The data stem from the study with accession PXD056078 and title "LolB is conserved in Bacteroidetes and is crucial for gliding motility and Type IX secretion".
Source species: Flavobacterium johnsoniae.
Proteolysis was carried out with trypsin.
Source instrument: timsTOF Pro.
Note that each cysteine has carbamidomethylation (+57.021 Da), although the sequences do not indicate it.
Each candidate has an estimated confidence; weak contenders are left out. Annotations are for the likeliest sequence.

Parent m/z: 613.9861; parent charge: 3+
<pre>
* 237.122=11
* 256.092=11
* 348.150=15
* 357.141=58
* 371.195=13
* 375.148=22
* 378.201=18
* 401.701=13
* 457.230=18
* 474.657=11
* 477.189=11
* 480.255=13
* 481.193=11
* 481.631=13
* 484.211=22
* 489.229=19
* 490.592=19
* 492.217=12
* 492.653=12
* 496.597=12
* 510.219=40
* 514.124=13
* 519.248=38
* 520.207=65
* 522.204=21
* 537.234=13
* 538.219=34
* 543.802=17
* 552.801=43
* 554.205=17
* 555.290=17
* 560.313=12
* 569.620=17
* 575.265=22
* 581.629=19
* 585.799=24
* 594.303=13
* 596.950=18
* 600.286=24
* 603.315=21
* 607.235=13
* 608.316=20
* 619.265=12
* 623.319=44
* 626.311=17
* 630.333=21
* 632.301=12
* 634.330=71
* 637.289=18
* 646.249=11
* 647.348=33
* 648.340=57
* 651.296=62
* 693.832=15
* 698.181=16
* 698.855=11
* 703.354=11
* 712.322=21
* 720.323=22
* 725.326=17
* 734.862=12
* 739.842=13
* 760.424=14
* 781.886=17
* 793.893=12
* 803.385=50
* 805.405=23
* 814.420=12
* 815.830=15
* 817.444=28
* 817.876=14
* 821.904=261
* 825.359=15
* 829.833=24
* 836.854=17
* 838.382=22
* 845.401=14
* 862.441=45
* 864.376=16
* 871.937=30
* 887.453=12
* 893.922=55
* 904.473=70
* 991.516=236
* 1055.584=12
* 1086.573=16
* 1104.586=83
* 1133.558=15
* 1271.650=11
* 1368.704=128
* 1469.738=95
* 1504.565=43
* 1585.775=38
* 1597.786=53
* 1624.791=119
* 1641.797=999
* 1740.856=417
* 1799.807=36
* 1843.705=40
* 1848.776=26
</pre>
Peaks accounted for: 519.248 y4 | 647.348 y5 | 760.424 y6 | 817.444 y7 | 904.473 y8 | 991.516 y9 | 1104.586 y10 | 552.801 y10²⁺ | 634.330 y11²⁺ | 1368.704 y12 | 1469.738 y13 | 1641.797 y15 | 1740.856 y16 | 371.195 b4 | 887.453 y8-NH3 | 1086.573 y10-H2O | 543.802 y10-H2O²⁺ | 1624.791 y15-NH3 | 608.316 precursor-NH3³⁺ | 378.201 TYI internal | 481.193 DTTY internal
Sequences that fit:
1) VVGDTTYISSGLKENEK - 99%
Modified residues: none
Molecular formula: C79H130N20O30
Precursor mass error: +5.6 ppm
Intensity explained: 55%
Backbone bonds with an ion: 12 of 16
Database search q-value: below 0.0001
Neutral mass: 1838.936 Da
Order taken from the database: G3-D4, E14-K17